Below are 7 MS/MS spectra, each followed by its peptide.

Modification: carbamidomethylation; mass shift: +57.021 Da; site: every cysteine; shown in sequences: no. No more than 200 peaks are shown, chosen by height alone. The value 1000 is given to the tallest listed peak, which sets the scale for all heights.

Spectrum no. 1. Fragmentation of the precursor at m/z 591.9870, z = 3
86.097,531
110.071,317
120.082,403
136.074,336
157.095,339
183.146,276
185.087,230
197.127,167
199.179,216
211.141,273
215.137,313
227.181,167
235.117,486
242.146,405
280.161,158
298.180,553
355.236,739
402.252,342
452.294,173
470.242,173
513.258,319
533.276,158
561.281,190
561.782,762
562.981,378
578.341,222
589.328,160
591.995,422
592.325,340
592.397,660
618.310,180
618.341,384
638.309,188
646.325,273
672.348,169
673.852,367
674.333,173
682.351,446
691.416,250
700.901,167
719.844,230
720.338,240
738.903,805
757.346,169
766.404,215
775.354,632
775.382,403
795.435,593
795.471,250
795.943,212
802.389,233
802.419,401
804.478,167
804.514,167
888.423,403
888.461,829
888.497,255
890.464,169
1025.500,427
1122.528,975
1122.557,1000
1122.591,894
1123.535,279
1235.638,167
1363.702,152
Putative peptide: SPLLQLPHIEEDNLR (0.99)
Molecular formula: C78H128N22O25
Theoretical neutral mass: 1772.9421 Da
Mass error: -1.6 ppm
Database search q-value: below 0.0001
Precursor neutral mass: 1772.939 Da
Identified fragments: immonium L/I (86.097) | immonium H (110.071) | a2 (157.095) | b3-18 (280.161) | b3 (298.180) | internal-LLQ (355.236) | y3 (402.252) | y8^2 (513.258) | y9^2 (561.782) | y14^3 (562.981) | y5 (646.325) | y11-17^2 (673.852) | y11^2 (682.351) | y12^2 (738.903) | y6-18 (757.346) | y6 (775.354) | y13^2 (795.435) | y13^2 isotope (795.943) | y7 (888.461) | y8 (1025.500) | y9 (1122.557) | y10 (1235.638) | y11 (1363.702)

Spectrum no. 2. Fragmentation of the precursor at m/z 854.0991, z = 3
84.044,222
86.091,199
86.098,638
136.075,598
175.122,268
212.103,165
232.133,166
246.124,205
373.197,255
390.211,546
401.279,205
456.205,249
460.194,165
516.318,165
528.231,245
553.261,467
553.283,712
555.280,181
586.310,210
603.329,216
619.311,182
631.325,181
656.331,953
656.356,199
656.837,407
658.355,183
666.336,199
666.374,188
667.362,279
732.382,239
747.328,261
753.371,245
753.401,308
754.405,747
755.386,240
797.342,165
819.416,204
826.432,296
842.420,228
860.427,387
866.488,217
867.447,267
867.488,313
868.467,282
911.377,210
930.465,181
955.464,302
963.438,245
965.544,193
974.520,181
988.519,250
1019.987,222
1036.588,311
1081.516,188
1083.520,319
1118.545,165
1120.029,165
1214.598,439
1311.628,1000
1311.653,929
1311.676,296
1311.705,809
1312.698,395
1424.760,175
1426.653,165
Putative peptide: CLDAISSLLYLPPEQQTDDLLR (0.90)
Molecular formula: C112H182N28O38S
Theoretical neutral mass: 2559.2891 Da
Mass error: -5.3 ppm
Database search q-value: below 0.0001
Precursor neutral mass: 2559.275 Da
Identified fragments: immonium E-18 (84.044) | immonium L/I (86.098) | immonium Y (136.075) | y1 (175.122) | a2 (246.124) | b4 (460.194) | y4 (516.318) | y11^2 (656.331) | y11^2 isotope (656.837) | y6 (732.382) | b7 (747.328) | b8-18 (842.420) | b8 (860.427) | y8 (988.519) | b10-18 (1118.545) | y10 (1214.598) | y11 (1311.653) | y12 (1424.760)

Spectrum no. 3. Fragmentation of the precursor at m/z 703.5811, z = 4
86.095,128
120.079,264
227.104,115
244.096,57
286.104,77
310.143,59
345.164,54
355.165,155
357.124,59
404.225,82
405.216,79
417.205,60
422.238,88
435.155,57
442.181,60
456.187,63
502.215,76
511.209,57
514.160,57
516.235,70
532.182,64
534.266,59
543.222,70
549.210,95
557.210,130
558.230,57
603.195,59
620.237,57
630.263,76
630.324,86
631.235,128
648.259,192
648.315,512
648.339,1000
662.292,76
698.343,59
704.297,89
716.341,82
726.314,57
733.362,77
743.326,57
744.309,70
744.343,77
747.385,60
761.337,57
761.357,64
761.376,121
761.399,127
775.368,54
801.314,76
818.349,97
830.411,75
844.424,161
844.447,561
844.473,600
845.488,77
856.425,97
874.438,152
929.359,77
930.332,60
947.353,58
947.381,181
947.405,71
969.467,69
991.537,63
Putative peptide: SSEMNVLIPTEGGDFNEFPVPEQFK (0.90)
Molecular formula: C126H187N29O42S
Theoretical neutral mass: 2810.3109 Da
Mass error: -5.5 ppm
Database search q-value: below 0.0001
Precursor neutral mass: 2810.295 Da
Identified fragments: immonium L/I (86.095) | immonium F (120.079) | internal-PE (227.104) | b3-18 (286.104) | internal-PEQ (355.165) | y3-17 (405.216) | y3 (422.238) | b4 (435.155) | b5-17 (532.182) | y4-17 (534.266) | b5 (549.210) | b6-18 (630.263) | y5-18 (630.324) | b6-17 (631.235) | b6 (648.259) | y5 (648.339) | a7 (733.362) | b7-18 (743.326) | b7-17 (744.309) | b7 (761.357) | y7 (844.447) | b8-18 (856.425) | b8 (874.438) | y17^2 (969.467) | y8 (991.537)

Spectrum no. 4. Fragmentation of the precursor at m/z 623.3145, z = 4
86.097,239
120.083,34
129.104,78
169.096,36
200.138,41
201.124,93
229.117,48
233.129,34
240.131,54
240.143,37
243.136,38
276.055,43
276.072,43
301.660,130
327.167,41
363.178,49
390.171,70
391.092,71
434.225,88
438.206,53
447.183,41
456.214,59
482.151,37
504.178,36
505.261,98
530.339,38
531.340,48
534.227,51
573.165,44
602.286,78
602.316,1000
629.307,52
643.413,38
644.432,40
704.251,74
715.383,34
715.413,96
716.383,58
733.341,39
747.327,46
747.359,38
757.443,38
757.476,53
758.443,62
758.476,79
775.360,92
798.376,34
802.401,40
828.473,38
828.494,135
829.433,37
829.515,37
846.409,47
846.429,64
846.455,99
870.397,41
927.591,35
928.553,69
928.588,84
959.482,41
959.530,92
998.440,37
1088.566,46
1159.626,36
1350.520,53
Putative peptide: AKPYEGSILEADCDILIPAASEK (0.90)
Molecular formula: C109H176N26O38S
Theoretical neutral mass: 2489.2360 Da
Mass error: -2.8 ppm
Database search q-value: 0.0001
Precursor neutral mass: 2489.229 Da
Identified fragments: immonium L/I (86.097) | y1-18 (129.104) | internal-PA (169.096) | b2 (200.138) | internal-SI (201.124) | internal-DI (229.117) | internal-LE (243.136) | y6^2 (301.660) | internal-PAAS (327.167) | internal-DCD (391.092) | y4 (434.225) | internal-DCDI (504.178) | y5 (505.261) | y6 (602.316) | b12-17^2 (629.307) | b7 (733.341) | b14^2 (775.360) | y8 (828.473) | b8 (846.429) | b9 (959.530) | b10 (1088.566)

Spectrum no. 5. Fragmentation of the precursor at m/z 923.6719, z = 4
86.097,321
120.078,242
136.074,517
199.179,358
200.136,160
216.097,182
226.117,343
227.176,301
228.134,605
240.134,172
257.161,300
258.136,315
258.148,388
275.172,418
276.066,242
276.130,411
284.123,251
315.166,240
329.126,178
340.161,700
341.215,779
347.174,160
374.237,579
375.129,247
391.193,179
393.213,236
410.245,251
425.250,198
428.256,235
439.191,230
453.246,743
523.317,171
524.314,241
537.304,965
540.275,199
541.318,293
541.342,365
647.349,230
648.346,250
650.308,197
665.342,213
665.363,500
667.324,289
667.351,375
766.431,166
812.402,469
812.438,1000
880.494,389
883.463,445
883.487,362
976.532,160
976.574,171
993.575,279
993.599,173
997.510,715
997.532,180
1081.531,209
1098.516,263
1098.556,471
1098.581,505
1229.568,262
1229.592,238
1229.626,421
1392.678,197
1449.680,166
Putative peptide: LLNLSPQNLVDCVSENDGCGGGYMTNAFQYVQK (0.99)
Molecular formula: C157H243N43O54S3
Theoretical neutral mass: 3690.6753 Da
Mass error: -4.5 ppm
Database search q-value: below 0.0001
Precursor neutral mass: 3690.658 Da
Identified fragments: immonium L/I (86.097) | immonium F (120.078) | immonium Y (136.074) | a2 (199.179) | internal-TN (216.097) | internal-PQ (226.117) | b2 (227.176) | internal-LN (228.134) | y2-18 (257.161) | y2-17 (258.148) | y2 (275.172) | internal-DC (276.066) | internal-NLS (315.166) | internal-PQN (340.161) | b3 (341.215) | internal-AFQ (347.174) | y3 (374.237) | internal-PQNL (453.246) | b5-18 (523.317) | b5-17 (524.314) | y4 (537.304) | b5 (541.342) | y5-17 (648.346) | y5 (665.363) | b7 (766.431) | y6 (812.438) | b8 (880.494) | y7 (883.463) | b9-17 (976.532) | b9 (993.575) | y8 (997.510) | y9-17 (1081.531) | y9 (1098.556) | y10 (1229.592) | y11 (1392.678) | y12 (1449.680)

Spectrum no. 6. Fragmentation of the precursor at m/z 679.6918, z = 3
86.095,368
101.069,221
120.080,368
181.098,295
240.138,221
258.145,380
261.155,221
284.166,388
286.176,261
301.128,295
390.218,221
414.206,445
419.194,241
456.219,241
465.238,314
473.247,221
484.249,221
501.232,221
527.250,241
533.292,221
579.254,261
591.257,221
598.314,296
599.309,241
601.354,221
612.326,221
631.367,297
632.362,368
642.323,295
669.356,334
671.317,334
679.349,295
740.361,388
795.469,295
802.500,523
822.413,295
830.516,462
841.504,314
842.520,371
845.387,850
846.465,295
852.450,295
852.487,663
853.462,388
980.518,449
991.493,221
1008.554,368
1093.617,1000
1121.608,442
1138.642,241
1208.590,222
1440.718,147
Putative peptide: NWLSSWAVLQGSSLLFTK (0.90)
Molecular formula: C96H145N23O26
Theoretical neutral mass: 2036.0731 Da
Mass error: -9.6 ppm
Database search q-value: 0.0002
Precursor neutral mass: 2036.054 Da
Identified fragments: immonium L/I (86.095) | immonium Q (101.069) | immonium F (120.080) | b2 (301.128) | b3 (414.206) | a4 (473.247) | b4 (501.232) | y12^2 (632.362) | y7 (795.469) | b7 (845.387) | y8 (852.487) | y9 (980.518) | y10 (1093.617)

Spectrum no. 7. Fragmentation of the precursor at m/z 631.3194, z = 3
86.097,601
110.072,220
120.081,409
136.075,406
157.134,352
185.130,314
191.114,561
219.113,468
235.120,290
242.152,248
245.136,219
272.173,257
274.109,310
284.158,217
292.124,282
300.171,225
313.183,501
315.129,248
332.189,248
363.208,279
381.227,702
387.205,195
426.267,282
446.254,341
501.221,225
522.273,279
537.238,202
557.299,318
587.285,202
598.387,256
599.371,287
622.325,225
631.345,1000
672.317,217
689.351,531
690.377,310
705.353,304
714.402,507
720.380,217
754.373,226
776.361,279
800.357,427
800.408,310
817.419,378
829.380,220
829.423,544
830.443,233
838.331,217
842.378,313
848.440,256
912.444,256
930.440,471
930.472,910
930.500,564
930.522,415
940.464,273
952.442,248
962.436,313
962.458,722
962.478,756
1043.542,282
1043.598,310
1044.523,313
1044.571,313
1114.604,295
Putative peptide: AIQIMYQNLQQDGLEK (0.90)
Molecular formula: C82H134N22O27S
Theoretical neutral mass: 1890.9509 Da
Mass error: -7.7 ppm
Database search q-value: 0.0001
Precursor neutral mass: 1890.936 Da
Identified fragments: immonium L/I (86.097) | immonium Y (136.075) | a2 (157.134) | b2 (185.130) | b3 (313.183) | b4 (426.267) | y4 (446.254) | y6-17 (672.317) | y6 (689.351) | b6 (720.380) | y7 (817.419) | b7-18 (830.443) | b7 (848.440) | y8 (930.500) | b8 (962.478) | y9 (1044.523)

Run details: The biological material was derived from Homo sapiens. Protein digestion was performed with trypsin. The measurements were made on TripleTOF 5600.